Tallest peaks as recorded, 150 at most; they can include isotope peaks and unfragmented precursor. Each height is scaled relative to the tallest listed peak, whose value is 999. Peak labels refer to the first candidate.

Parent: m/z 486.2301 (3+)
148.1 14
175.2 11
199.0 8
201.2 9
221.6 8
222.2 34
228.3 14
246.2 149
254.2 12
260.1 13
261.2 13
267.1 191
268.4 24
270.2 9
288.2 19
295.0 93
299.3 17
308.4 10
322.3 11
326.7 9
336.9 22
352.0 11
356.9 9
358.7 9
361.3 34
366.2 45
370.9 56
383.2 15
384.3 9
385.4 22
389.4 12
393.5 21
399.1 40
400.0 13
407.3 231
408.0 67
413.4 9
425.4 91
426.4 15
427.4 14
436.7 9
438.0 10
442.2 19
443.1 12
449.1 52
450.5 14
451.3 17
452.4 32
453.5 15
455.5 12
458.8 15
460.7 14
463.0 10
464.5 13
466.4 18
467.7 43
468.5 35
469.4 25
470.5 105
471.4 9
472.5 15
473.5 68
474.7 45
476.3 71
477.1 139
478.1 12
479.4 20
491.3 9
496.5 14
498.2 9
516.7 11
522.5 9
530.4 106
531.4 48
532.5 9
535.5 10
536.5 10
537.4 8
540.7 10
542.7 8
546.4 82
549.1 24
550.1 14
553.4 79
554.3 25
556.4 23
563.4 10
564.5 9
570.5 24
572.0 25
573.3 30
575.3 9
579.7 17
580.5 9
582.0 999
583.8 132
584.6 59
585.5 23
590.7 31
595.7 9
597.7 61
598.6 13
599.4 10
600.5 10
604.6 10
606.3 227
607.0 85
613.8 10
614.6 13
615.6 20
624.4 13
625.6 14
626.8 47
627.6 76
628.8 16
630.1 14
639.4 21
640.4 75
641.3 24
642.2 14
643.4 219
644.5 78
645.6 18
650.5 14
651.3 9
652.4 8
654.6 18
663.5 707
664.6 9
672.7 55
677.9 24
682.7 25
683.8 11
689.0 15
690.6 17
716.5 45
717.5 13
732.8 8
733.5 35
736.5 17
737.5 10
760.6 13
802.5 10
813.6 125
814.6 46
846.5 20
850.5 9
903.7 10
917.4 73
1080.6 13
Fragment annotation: y2 = 246.2, a2 = 267.1, b2 = 295.0, b3 = 366.2, b7++ = 425.4, y4 = 476.3, b4 = 479.4, y9++ = 546.4, y10++ = 582.0, b10++ = 606.3, y5 = 607.0, y11++ = 663.5
ID: MYAINKEMDDVK
Confidence in the match: confident
Modifications: none | Monoisotopic mass: 1455.6738 Da | Cleavages seen: 7 of 11 | Order taken from the database: N5-E7, V11-K12

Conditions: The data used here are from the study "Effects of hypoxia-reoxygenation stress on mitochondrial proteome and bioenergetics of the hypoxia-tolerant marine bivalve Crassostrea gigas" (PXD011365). This sample is of Magallana gigas origin. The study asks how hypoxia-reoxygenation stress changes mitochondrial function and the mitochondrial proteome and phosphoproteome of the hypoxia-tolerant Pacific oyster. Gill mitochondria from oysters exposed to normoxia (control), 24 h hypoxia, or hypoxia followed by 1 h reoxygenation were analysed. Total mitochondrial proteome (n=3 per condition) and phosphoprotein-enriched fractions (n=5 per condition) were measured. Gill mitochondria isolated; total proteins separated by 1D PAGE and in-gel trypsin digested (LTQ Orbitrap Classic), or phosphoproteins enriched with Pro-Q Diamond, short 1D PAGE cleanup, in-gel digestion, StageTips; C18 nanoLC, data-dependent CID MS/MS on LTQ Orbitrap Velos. Sample conditions: material: gill mitochondria. Digestion was done with trypsin. Ion dissociation was performed by CID. Expect fragment mass errors of up to 0.5 m/z.